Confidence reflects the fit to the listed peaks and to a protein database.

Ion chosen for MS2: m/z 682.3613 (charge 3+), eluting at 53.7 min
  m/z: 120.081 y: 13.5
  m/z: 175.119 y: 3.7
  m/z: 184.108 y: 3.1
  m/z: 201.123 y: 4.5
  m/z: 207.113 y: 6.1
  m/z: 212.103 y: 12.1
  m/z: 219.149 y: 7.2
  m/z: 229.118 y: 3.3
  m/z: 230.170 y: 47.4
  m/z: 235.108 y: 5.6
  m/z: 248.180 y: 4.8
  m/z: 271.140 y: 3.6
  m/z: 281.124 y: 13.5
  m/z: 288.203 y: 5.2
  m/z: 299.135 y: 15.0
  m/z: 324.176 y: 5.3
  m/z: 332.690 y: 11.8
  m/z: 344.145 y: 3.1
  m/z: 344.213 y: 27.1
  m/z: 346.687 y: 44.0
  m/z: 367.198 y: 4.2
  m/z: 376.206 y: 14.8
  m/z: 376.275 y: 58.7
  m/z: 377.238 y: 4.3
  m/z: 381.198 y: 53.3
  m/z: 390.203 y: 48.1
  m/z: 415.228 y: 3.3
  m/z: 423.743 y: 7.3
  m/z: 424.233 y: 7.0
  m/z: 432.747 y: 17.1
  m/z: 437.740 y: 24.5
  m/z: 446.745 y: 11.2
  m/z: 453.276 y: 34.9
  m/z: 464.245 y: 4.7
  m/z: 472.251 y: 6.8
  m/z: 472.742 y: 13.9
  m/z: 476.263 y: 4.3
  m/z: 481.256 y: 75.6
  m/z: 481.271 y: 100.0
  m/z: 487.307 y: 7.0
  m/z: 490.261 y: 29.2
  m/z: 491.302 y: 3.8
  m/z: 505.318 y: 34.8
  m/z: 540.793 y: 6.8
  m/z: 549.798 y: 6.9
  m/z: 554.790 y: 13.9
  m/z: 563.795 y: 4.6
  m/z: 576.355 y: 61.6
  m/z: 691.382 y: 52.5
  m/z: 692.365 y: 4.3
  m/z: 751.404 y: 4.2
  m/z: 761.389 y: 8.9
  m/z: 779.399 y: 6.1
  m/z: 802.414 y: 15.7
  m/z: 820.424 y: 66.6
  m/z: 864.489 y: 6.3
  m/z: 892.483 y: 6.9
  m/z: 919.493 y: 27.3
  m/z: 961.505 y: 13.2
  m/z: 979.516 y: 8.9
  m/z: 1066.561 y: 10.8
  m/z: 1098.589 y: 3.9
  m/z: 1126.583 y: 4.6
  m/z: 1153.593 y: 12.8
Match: (tmt)-NHPNSLSFVEDAEK(tmt) (0.99)
Modifications: a TMT 6/10/11-plex tag on the N-terminus and a TMT 6/10/11-plex tag on K14; Chemical formula: C84[13C]8H143N21[15N]2O29; Calculated monoisotopic mass: 2044.0631 Da; Precursor mass error: -0.5 ppm; Share of listed intensity explained: 88%; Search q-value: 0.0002; From protein: Apoptosis inhibitor 5 homolog (cass, Q9V431); Position in protein: 360-373; Protein's organism: Drosophila melanogaster; Neutral mass: 2044.062 Da; Residues whose order the peaks leave open: P3-N4
Peak annotations:
- b2, 481.271
- b7-H2O^2, 481.256
- y5, 820.424
- y3, 576.355
- y1, 376.275
- b5-H2O^2, 381.198
- y4, 691.382
- b5^2, 390.203
- intact tag, 230.170
- b4^2, 346.687
- a2, 453.276
- y2, 505.318
- b7^2, 490.261
- y6, 919.493
- b1, 344.213
- b6-H2O^2, 437.740
- y5-H2O, 802.414
- internal PNS, 299.135
- b8-H2O^2, 554.790
- Imm-F, 120.081
- internal PNS-H2O, 281.124
- b7-H2O, 961.505
- y8, 1153.593
- internal PN, 212.103
- b6^2, 446.745
- y7, 1066.561
- b5-H2O, 761.389
- b7, 979.516
- y2-H2O, 487.307
- b6, 892.483
- a6, 864.489
- internal SF-CO, 207.113
- b5, 779.399
- internal SF, 235.108
- b2-NH3, 464.245
- b8, 1126.583
- b8^2, 563.795
- internal SL, 201.123
- b4, 692.365
- a5, 751.404
- a8, 1098.589
- internal VE, 229.118
- internal VED, 344.145
- internal PN-CO, 184.108

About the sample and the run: Species sampled: Drosophila melanogaster. Experimental condition: run type: fraction series; strain: w1118; material: thorax (skeletal muscle), male; mixed conditions: age 1 week and 8 weeks; fraction: 10. The peptides result from digestion with trypsin. For these measurements the instrument was Orbitrap Fusion and fragmentation was done by HCD.